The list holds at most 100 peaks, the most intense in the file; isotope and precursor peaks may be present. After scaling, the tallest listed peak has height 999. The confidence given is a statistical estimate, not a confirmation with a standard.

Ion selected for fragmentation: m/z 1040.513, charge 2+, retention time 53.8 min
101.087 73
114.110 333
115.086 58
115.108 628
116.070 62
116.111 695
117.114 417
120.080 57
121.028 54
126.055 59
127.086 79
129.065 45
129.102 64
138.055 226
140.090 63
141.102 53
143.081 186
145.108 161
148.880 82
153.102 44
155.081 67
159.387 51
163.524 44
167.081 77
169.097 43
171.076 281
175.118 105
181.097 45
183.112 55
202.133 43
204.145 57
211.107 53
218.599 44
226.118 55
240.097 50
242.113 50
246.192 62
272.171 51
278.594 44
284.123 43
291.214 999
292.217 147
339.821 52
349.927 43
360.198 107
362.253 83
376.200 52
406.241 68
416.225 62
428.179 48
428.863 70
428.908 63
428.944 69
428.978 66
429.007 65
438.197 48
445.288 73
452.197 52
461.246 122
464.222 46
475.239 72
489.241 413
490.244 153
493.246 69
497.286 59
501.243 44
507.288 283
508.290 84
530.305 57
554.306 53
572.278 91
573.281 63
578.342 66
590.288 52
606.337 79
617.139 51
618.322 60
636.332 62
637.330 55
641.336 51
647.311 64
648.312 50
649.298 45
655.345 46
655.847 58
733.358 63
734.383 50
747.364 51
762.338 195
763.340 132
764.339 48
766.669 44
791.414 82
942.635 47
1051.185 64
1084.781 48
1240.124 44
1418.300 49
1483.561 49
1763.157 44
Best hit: (+144.10)-SQETGDLDVGGLQETDK(+144.10) [confident, 99%]
Molecular formula: C80[13C]6H142N22[15N]2O35
Theoretical neutral mass: 2079.0211 Da
Bond coverage: 9 of 16
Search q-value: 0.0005
From protein: Fibulin-1 (FBLN1, P23142)
Protein positions: 147-163
Protein's organism: Homo sapiens
Observed mass: 2079.011 Da
Stretches of unproven order: S1-Q2, L7-Q13
Peak annotations: y1 = 291.214, y2 = 406.241, y3 = 507.288, y4 = 636.332, b2 = 360.198, b3 = 489.241, b4 = 590.288, b5 = 647.311, b6 = 762.338, y4-H2O = 618.322, y5-NH3 = 747.364, b4-H2O = 572.278, a1 = 204.145, a3 = 461.246, intact tag = 145.108, reporter ion = 114.110, reporter ion = 115.108, reporter ion = 116.111, reporter ion = 117.114, y1 isotope = 292.217, b3 isotope = 490.244, y3 isotope = 508.290, b4-H2O isotope = 573.281, b5 isotope = 648.312, b6 isotope = 763.340, b6 2nd isotope = 764.339

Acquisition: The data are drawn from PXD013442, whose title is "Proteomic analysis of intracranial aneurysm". The material is from Homo sapiens. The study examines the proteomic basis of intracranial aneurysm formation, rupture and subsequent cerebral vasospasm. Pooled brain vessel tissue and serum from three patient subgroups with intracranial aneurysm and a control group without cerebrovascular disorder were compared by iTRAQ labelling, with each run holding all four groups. Experimental condition: material: brain vessel tissue; groups in itraq mix: control and three intracranial aneurysm subgroups (pooled). Digestion of the proteins employed trypsin. Which instrument and fragmentation? LTQ Orbitrap and HCD.